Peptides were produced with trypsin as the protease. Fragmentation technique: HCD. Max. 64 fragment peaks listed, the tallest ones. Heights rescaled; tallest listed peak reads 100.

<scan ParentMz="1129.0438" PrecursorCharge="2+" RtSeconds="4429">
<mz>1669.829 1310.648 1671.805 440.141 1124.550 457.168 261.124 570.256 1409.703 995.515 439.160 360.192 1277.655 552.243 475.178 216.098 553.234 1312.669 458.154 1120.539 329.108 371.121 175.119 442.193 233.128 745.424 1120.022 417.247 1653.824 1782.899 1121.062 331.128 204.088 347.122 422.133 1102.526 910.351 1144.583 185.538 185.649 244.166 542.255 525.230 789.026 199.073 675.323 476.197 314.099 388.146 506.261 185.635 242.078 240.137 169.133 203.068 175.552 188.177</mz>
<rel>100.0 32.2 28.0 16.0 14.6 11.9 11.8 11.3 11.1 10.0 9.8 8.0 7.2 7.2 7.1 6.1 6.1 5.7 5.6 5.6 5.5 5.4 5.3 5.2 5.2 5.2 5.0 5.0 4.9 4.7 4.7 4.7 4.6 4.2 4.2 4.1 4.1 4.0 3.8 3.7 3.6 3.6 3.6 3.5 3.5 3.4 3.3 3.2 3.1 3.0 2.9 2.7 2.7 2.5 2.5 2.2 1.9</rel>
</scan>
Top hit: QSDGSIPYVWESYNTILER [high, 99%]
Mods: none
Error: +1.4 ppm
Matched intensity: 64%
Bonds covered: 12 of 18
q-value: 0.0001
Neutral mass: 2256.073 Da
Residues the ladder does not order: Q1-S2, P7-Y8, S12-Y13, N14-I16, L17-E18
Ion assignments: {"175.119": "y1", "199.073": "b2-NH3", "203.068": "int. SD", "216.098": "b2", "233.128": "int. PY-CO", "261.124": "int. PY", "314.099": "b3-NH3", "331.128": "b3", "347.122": "int. SDGS", "360.192": "int. PYV", "371.121": "b4-NH3", "388.146": "b4", "417.247": "y3", "457.168": "b5-H2O", "458.154": "b5-NH3", "475.178": "b5", "570.256": "b6-H2O", "745.424": "y6", "995.515": "y8", "1120.022": "prec-H2O^2+", "1120.539": "prec-NH3^2+", "1124.550": "y9", "1310.648": "y10", "1409.703": "y11", "1669.829": "y13", "1782.899": "y14"}